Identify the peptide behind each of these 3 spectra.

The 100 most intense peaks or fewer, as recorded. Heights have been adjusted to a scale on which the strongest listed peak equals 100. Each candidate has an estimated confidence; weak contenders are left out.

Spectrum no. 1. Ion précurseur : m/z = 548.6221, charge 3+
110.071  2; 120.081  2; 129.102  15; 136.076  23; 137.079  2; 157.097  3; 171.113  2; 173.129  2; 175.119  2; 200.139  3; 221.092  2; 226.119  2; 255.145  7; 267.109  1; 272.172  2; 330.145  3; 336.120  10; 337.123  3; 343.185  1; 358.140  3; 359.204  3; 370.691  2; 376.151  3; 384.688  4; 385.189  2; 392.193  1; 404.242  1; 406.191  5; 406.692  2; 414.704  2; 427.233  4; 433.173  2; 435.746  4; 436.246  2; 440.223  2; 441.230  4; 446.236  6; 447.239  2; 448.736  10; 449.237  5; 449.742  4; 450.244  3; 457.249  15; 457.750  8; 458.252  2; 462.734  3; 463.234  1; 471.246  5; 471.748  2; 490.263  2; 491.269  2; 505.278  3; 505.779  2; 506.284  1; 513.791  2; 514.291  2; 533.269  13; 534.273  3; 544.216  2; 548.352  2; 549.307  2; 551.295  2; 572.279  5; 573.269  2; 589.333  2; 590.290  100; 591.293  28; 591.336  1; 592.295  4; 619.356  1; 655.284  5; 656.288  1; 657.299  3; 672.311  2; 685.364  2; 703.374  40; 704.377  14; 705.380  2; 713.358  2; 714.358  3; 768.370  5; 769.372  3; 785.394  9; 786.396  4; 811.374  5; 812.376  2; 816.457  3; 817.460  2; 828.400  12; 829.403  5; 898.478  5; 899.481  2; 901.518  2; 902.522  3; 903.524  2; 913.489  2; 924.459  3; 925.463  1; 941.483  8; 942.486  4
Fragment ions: 110.07: immonium H, 136.08: immonium Y, 137.08: immonium Y isotope, 171.11: int. LG, 175.12: y1, 255.15: y2-NH3, 267.11: int. HE, 272.17: y2, 343.19: y7-H2O++, 359.20: y3, 446.24: y4, 447.24: y4 isotope, 533.27: y5, 534.27: y5 isotope, 572.28: y6-H2O, 573.27: y6-NH3, 590.29: y6, 591.29: y6 isotope, 592.30: y6 2nd isotope, 672.31: y12-NH3++, 685.36: y7-H2O, 703.37: y7, 704.38: y7 isotope, 705.38: y7 2nd isotope, 713.36: b5, 816.46: y8, 817.46: y8 isotope
Leading candidate: (+42.01)-IKHEYN(+0.98)ILGSSSPR
Confidence: 0.85
Modifications: acetylation on the N-terminus and deamidation on N6
Mass error: +7.9 ppm
Backbone bonds with an ion: 9 of 13

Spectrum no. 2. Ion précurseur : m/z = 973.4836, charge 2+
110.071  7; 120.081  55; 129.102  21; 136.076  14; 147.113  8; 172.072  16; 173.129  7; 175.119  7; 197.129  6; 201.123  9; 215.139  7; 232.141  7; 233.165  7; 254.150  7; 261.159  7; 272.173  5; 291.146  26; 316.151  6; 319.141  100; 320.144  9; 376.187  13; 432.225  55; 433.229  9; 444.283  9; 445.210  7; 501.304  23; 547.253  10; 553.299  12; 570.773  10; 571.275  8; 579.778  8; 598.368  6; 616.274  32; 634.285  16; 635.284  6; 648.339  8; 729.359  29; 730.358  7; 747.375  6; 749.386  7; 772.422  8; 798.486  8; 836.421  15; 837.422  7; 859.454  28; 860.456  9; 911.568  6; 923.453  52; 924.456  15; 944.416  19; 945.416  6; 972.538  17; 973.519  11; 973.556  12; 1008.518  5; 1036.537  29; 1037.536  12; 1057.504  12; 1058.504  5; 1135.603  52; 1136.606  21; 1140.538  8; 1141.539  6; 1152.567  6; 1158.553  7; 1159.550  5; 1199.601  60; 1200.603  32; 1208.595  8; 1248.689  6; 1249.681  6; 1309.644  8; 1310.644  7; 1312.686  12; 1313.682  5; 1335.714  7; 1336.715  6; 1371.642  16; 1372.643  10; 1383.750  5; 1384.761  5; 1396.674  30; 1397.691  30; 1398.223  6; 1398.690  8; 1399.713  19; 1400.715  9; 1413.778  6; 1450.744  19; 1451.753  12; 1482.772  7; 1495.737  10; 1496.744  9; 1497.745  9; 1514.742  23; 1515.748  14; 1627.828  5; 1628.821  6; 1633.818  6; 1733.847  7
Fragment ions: 120.08: immonium F, 129.10: y1-H2O, 136.08: immonium Y, 147.11: y1, 316.15: int. IDS, 376.19: int. FID, 444.28: y4, 501.30: y5, 648.34: y6, 749.39: y7, 772.42: y8-CH4SO, 836.42: y8, 837.42: y8 isotope, 859.45: y9-CH4SO, 860.46: y9-CH4SO isotope, 923.45: y9, 924.46: y9 isotope, 972.54: y10-CH4SO, 973.56: y10-CH4SO isotope, 1036.54: y10, 1037.54: y10 isotope, 1135.60: y11-CH4SO, 1136.61: y11-CH4SO isotope, 1199.60: y11, 1200.60: y11 isotope, 1248.69: y12-CH4SO, 1249.68: y12-CH4SO isotope, 1312.69: y12, 1313.68: y12 isotope, 1335.71: y13-CH4SO, 1336.72: y13-CH4SO isotope, 1399.71: y13, 1400.72: y13 isotope, 1450.74: y14-CH4SO, 1451.75: y14-CH4SO isotope, 1514.74: y14, 1515.75: y14 isotope, 1627.83: y15, 1628.82: y15 isotope
Leading candidate: (+42.01)-GAFIDSIYISSTM(+15.99)GPSIK as its M+1 isotope
Confidence: 0.99
Modifications: acetylation on the N-terminus and oxidation on M13
Backbone bonds with an ion: 13 of 17

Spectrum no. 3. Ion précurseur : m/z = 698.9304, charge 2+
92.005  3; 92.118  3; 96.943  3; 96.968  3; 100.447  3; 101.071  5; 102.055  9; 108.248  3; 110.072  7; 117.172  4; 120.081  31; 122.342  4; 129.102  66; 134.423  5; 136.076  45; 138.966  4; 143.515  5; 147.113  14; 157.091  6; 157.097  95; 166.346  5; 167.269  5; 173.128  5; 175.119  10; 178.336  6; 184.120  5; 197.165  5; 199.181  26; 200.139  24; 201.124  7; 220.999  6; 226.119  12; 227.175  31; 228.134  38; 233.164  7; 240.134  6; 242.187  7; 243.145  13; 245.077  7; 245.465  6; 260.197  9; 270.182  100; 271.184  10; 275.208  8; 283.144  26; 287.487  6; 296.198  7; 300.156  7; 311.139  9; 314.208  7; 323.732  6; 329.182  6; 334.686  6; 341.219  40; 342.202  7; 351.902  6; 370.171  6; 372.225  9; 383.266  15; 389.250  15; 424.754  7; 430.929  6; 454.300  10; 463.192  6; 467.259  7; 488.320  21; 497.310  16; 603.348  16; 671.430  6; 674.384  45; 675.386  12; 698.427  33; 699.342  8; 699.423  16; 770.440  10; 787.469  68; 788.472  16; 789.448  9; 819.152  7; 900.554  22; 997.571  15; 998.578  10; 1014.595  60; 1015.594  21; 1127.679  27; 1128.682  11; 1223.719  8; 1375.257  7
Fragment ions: 129.10: y1-H2O, 147.11: y1, 275.21: y2, 300.16: int. IAD, 329.18: y6-NH3++, 341.22: int. LLN, 372.23: y3-NH3, 389.25: y3, 454.30: int. LLNI, 488.32: y4, 603.35: y5, 674.38: y6, 675.39: y6 isotope, 698.43: p++, 770.44: y7-NH3, 787.47: y7, 788.47: y7 isotope, 900.55: y8, 997.57: y9-NH3, 998.58: y9-NH3 isotope, 1014.60: y9, 1015.59: y9 isotope, 1127.68: y10, 1128.68: y10 isotope
Leading candidate: (+42.01)-LLLNIIADVNKK as its M+1 isotope
Confidence: 0.99
Modifications: acetylation on the N-terminus
Backbone bonds with an ion: 10 of 11

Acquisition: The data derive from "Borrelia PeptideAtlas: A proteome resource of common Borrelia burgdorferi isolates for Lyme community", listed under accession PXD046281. The sample was taken from Borreliella burgdorferi. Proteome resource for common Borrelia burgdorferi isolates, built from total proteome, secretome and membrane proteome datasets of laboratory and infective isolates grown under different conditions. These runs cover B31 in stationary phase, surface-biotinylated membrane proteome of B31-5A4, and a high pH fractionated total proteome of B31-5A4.